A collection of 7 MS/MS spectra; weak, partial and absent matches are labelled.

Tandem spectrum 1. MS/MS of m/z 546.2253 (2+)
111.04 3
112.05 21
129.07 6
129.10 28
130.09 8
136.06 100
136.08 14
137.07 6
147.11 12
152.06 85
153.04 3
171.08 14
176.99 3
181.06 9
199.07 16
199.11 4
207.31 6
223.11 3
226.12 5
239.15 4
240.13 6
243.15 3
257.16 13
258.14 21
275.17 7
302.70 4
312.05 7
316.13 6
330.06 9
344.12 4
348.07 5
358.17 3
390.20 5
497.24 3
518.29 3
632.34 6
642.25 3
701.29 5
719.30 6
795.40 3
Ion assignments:
| m/z | ion |
|---|---|
| 147.11 | y1 |
| 275.17 | y2 |
| 390.20 | y3 |
| 518.29 | y4 |
| 632.34 | y5 |
| 795.40 | y6 |
| 129.10 | y1-H2O |
| 130.09 | y1-NH3 |
| 257.16 | y2-H2O |
| 258.14 | y2-NH3 |
| 199.07 | b2-H3PO4 |
| 719.30 | b6-H3PO4 |
| 497.24 | parent-H3PO4(2+) |
| 358.17 | int NKD |
| 136.08 | imm Y |
Proposed sequence: [Acetyl]-S[Phospho]SYNKDQK - 50% or [Acetyl]-SS[Phospho]YNKDQK - 45%
Localization is not certain.
Neutral mass: 1090.436 Da

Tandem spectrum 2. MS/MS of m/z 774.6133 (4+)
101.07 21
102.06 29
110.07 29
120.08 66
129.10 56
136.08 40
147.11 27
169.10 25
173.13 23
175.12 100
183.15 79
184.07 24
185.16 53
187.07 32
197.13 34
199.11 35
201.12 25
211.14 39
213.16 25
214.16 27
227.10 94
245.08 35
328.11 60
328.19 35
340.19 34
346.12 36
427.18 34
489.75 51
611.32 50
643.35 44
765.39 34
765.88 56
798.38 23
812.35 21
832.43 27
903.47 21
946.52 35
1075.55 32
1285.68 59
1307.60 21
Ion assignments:
| m/z | ion |
|---|---|
| 147.11 | y1 |
| 1075.55 | y9 |
| 1285.68 | y11 |
| 643.35 | y11(2+) |
| 129.10 | y1-H2O |
| 102.06 | imm E |
| 110.07 | imm H |
| 120.08 | imm F |
Proposed sequence: S[Phospho]TSSVDAEAPEIVDETVPLSESFHIVEK - 20% or STSS[Phospho]VDAEAPEIVDETVPLSESFHIVEK - 15% or STS[Phospho]SVDAEAPEIVDETVPLSESFHIVEK - 10% or ST[Phospho]SSVDAEAPEIVDETVPLSESFHIVEK - 10%
Localization is not certain.
Neutral mass: 3094.424 Da

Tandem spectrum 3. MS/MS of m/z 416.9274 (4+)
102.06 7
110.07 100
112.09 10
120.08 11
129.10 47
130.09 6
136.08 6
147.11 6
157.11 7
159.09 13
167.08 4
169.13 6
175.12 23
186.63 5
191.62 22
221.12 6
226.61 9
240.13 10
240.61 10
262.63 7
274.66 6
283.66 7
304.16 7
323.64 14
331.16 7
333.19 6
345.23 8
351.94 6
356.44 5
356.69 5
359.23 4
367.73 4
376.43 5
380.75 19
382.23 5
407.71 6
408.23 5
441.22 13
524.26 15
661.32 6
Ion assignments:
| m/z | ion |
|---|---|
| 175.12 | y1 |
| 304.16 | y2 |
| 441.22 | y3 |
| 221.12 | y3(2+) |
| 157.11 | b2(2+) |
| 240.61 | b3(2+) |
| 524.26 | y4-CH4SO |
| 661.32 | y5-CH4SO |
| 382.23 | b3-H3PO4 |
| 191.62 | b3-H3PO4(2+) |
| 323.64 | b5-H3PO4(2+) |
| 102.06 | imm E |
| 110.07 | imm H |
| 112.09 | imm R-NH3 |
Proposed sequence: RRS[Phospho]PS[Phospho]PVHM[Oxidation]HER - 99%
Calculated mass: 1663.6804 Da
Precursor mass error: +0.1 ppm
Neutral mass: 1663.680 Da
Residues the ladder does not order: P4-M9

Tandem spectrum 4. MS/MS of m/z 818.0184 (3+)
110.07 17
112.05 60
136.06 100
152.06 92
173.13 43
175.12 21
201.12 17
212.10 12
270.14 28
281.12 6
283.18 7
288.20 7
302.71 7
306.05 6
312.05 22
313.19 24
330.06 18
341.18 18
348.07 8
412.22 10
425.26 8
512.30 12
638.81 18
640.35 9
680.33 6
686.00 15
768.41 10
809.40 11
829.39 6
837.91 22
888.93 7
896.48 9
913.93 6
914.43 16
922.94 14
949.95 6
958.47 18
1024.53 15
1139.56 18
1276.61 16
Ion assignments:
| m/z | ion |
|---|---|
| 175.12 | y1 |
| 288.20 | y2 |
| 425.26 | y3 |
| 512.30 | y4 |
| 640.35 | y5 |
| 768.41 | y6 |
| 896.48 | y7 |
| 1024.53 | y8 |
| 1139.56 | y9 |
| 1276.61 | y10 |
| 638.81 | y10(2+) |
| 809.40 | y14(2+) |
| 837.91 | y15(2+) |
| 201.12 | b2 |
| 829.39 | y15-NH3(2+) |
| 922.94 | y17-H3PO4(2+) |
| 958.47 | y18-H3PO4(2+) |
| 270.14 | b3-H3PO4 |
| 341.18 | b4-H3PO4 |
| 412.22 | b5-H3PO4 |
| 173.13 | a2 |
| 110.07 | imm H |
Proposed sequence: SLS[Phospho]AAS[Phospho]TGGGQVHDQQQQSHIR - 50% or SLS[Phospho]AAST[Phospho]GGGQVHDQQQQSHIR - 40%
Localization is not certain.
Neutral mass: 2451.033 Da

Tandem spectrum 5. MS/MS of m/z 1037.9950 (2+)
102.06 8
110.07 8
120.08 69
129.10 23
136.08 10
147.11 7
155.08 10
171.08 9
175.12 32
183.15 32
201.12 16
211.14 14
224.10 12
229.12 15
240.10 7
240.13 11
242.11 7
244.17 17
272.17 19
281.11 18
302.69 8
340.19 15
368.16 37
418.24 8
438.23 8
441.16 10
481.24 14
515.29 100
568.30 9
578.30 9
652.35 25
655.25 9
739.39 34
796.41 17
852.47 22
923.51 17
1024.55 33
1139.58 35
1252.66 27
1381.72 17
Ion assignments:
| m/z | ion |
|---|---|
| 175.12 | y1 |
| 418.24 | y4 |
| 515.29 | y5 |
| 652.35 | y6 |
| 739.39 | y7 |
| 852.47 | y8 |
| 923.51 | y9 |
| 1024.55 | y10 |
| 1139.58 | y11 |
| 1252.66 | y12 |
| 1381.72 | y13 |
| 796.41 | y15(2+) |
| 242.11 | b3-H3PO4 |
| 155.08 | int GP |
| 183.15 | int PI-CO |
| 201.12 | int LS |
| 211.14 | int PI |
| 229.12 | int LD |
| 568.30 | int PIELD |
| 102.06 | imm E |
| 110.07 | imm H |
Proposed sequence: AS[Phospho]TSGPIELDTALSHPGSVR - 45% or AST[Phospho]SGPIELDTALSHPGSVR - 40% or ASTS[Phospho]GPIELDTALSHPGSVR - 10%
Localization is not certain.
Neutral mass: 2073.975 Da

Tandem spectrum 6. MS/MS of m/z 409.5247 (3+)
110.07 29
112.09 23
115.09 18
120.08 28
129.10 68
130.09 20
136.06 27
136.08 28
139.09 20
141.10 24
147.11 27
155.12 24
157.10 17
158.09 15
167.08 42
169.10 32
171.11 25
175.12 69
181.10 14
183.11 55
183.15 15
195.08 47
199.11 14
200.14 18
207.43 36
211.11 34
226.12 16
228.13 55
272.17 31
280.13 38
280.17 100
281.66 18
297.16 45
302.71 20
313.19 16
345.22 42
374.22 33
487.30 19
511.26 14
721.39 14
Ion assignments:
| m/z | ion |
|---|---|
| 175.12 | y1 |
| 374.22 | y3 |
| 487.30 | y4 |
| 280.13 | b5(2+) |
| 158.09 | y1-NH3 |
| 112.09 | imm R-NH3 |
Proposed sequence: KMSDPT[Phospho]LAQR - 45% or KMS[Phospho]DPTLAQR - 45%
Localization is not certain.
Neutral mass: 1225.552 Da

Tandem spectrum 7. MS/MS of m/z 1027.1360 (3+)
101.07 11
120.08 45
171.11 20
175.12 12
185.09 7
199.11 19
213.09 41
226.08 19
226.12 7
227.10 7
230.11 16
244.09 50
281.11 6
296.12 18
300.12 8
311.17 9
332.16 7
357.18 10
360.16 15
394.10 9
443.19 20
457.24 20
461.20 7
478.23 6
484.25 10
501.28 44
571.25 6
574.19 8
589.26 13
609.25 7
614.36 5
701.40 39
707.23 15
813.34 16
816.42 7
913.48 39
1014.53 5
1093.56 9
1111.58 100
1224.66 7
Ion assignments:
| m/z | ion |
|---|---|
| 175.12 | y1 |
| 501.28 | y4 |
| 614.36 | y5 |
| 701.40 | y6 |
| 816.42 | y7 |
| 913.48 | y8 |
| 457.24 | y8(2+) |
| 1014.53 | y9 |
| 1111.58 | y10 |
| 1224.66 | y11 |
| 244.09 | b2 |
| 357.18 | b3 |
| 484.25 | y4-NH3 |
| 1093.56 | y10-H2O |
| 226.08 | b2-H2O |
| 171.11 | int PT-CO |
| 185.09 | int PD-CO |
| 199.11 | int PT |
| 213.09 | int PD |
| 226.12 | int PQ |
| 227.10 | int PE |
| 230.11 | int TQ |
| 300.12 | int PDS |
| 360.16 | int FPD |
| 394.10 | int PES[Phospho] |
| 461.20 | int PDFT |
| 589.26 | int PDFTQ |
| 707.23 | int PES[Phospho]PTD |
| 101.07 | imm Q |
| 120.08 | imm F |
Proposed sequence: ENIPES[Phospho]PTDGFPDFTQLPTPDSLPQTR - 70% or ENIPESPTDGFPDFT[Phospho]QLPTPDSLPQTR - 10% or ENIPESPT[Phospho]DGFPDFTQLPTPDSLPQTR - 5%
Localization is not certain.
Neutral mass: 3078.386 Da

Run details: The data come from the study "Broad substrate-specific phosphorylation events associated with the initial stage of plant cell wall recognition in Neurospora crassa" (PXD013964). Taxon: Neurospora crassa. Proteolysis was carried out with trypsin. Instrument used: Q Exactive.